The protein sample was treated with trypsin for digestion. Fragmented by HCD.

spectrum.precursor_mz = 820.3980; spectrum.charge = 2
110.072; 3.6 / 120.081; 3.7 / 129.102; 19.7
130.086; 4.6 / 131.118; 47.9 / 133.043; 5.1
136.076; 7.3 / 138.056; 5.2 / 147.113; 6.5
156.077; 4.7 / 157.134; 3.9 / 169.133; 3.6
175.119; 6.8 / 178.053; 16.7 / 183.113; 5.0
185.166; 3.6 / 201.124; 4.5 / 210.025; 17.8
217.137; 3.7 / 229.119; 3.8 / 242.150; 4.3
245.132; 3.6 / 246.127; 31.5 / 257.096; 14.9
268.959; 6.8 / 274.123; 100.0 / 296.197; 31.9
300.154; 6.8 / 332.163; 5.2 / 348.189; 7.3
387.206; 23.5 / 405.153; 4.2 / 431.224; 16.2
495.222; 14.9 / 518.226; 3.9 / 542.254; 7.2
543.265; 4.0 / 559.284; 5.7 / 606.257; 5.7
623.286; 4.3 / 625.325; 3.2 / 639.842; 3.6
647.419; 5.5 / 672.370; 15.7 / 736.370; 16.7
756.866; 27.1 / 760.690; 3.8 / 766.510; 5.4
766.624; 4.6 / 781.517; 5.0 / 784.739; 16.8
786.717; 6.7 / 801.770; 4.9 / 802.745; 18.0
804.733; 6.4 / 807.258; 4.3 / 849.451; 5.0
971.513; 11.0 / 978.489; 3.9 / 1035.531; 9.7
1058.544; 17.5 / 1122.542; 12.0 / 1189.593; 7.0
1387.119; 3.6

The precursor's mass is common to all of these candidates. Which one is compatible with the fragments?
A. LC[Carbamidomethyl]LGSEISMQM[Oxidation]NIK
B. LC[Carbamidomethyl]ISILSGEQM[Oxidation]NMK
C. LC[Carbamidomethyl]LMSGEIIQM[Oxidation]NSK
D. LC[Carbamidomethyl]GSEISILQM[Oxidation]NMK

Choose C, LC[Carbamidomethyl]LMSGEIIQM[Oxidation]NSK. b and y ion matches: 3 for A, 3 for B, 11 for C and 2 for D.

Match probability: 0.99
Interpreted peaks: y1+ at 147.113, y3+ at 348.189, y4+ at 495.222, y5+ at 623.286, y6+ at 736.370, y7+ at 849.451, y8+ at 978.489, y9+ at 1035.531, y10+ at 1122.542, b2+ at 274.123, b3+ at 387.206, y1-H2O+ at 129.102, y1-NH3+ at 130.086, y4-CH4SO+ at 431.224, y5-CH4SO+ at 559.284, y5-NH3+ at 606.257, y6-CH4SO+ at 672.370, y9-CH4SO+ at 971.513, y10-CH4SO+ at 1058.544, y11-CH4SO+ at 1189.593, a2+ at 246.127, internal GEI at 300.154, internal LMS at 332.163, imm. C(cam) at 133.043